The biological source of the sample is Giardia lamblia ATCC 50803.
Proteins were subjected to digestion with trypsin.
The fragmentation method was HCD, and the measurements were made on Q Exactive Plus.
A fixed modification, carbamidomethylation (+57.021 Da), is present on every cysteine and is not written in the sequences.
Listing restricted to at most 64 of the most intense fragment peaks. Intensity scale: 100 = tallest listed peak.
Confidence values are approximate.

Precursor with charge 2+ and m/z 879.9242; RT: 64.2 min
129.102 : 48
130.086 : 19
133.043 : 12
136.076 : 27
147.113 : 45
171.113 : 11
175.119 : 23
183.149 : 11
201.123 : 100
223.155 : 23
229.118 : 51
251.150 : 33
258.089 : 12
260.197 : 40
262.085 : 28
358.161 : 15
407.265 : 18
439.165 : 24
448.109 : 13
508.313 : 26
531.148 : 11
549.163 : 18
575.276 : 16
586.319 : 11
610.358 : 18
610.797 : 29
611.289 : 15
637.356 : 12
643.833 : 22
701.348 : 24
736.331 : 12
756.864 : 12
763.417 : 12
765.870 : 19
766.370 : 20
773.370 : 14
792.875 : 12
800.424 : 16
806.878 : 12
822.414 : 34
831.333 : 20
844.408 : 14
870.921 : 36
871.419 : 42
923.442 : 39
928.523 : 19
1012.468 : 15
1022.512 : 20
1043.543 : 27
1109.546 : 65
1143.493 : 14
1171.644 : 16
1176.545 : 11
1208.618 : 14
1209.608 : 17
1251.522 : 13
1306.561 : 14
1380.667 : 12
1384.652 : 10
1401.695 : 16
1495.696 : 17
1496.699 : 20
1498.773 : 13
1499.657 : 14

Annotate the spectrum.
129.10 -> y1-H2O, 130.09 -> y1-NH3, 136.08 -> immonium Y, 147.11 -> y1, 201.12 -> a2, 229.12 -> b2, 260.20 -> y2, 358.16 -> b3, 407.27 -> y3, 508.31 -> y4, 586.32 -> y9++, 637.36 -> y5, 643.83 -> y10++, 701.35 -> y11++, 756.86 -> y12-H2O++, 765.87 -> y12++, 766.37 -> y12++ M+1, 800.42 -> y6, 806.88 -> b13++, 822.41 -> y13++, 831.33 -> b7, 870.92 -> prec-H2O++, 871.42 -> prec-NH3++, 928.52 -> y7, 1043.54 -> y8, 1171.64 -> y9, 1384.65 -> y11-NH3, 1401.70 -> y11, 1499.66 -> b12

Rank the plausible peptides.
DLEDDKDKYETFLK
Reliability: 99%
Runners-up: -

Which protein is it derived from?
Heat shock protein 90 (GL50803_0098054, A0A644F9H9, Giardia intestinalis), residues 405 to 418.

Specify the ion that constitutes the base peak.
Peak at m/z 201.123, assigned a2: the first 2 residues (DL), charge 1+, minus CO.